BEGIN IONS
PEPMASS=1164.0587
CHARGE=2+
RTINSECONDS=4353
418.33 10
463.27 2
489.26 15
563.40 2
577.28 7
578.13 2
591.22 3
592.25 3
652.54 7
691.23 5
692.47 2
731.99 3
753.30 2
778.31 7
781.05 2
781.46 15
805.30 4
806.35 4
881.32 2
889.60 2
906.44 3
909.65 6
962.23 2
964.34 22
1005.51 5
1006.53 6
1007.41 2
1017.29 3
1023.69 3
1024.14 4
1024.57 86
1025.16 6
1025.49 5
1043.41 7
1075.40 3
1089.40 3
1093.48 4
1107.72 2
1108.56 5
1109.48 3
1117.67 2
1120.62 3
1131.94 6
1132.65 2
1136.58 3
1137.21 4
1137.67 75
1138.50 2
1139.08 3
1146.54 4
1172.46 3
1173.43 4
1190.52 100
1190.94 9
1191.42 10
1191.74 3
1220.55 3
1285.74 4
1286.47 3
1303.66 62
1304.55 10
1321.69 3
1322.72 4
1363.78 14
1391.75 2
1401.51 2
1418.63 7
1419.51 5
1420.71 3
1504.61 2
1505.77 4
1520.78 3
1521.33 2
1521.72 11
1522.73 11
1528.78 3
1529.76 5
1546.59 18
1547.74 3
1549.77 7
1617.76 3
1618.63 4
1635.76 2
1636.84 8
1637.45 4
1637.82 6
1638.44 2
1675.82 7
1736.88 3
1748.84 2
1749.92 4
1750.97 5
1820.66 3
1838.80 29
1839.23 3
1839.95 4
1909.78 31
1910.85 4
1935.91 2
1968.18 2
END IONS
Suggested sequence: (tmtpro)-IAYEQDIPEWSSDEANR
Estimated probability: 0.99
Modified residues: a TMTpro tag on the N-terminus
Formula: C95[13C]7H152N24[15N]2O36
Calculated mass: 2326.1038 Da
Intensity explained: 71%
Source protein: L-arabinose-binding periplasmic protein AraF (KY5_6183, A0A291QHL6)
Organism: Streptomyces formicae
Precursor neutral mass: 2326.103 Da
Stretches of unproven order: S12-R17
Peaks accounted for: 418.33 b1, 489.26 y4 or b2, 691.23 y6, 778.31 y7, 781.46 b4, 909.65 b5, 964.34 y8, 1006.53 b6-18, 1007.41 b6-18 M+1, 1024.57 b6, 1075.40 y9-18, 1093.48 y9, 1120.62 b7-17, 1137.67 b7, 1138.50 b7 M+1, 1172.46 y10-18, 1173.43 y10-17, 1190.52 y10, 1303.66 y11, 1304.55 y11 M+1, 1363.78 b9, 1401.51 y12-17, 1418.63 y12, 1419.51 y12 M+1, 1521.72 a10, 1529.76 y13-17, 1546.59 y13, 1547.74 y13 M+1, 1549.77 b10, 1636.84 b11, 1675.82 y14, 1838.80 y15, 1909.78 y16, 1910.85 y16 M+1

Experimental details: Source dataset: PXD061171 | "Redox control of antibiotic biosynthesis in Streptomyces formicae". The sample material stems from Streptomyces formicae. Enzymatic digestion was performed using trypsin. For these measurements the instrument was Orbitrap Eclipse and fragmentation was done by CID. Fragment tolerance: 0.5 m/z.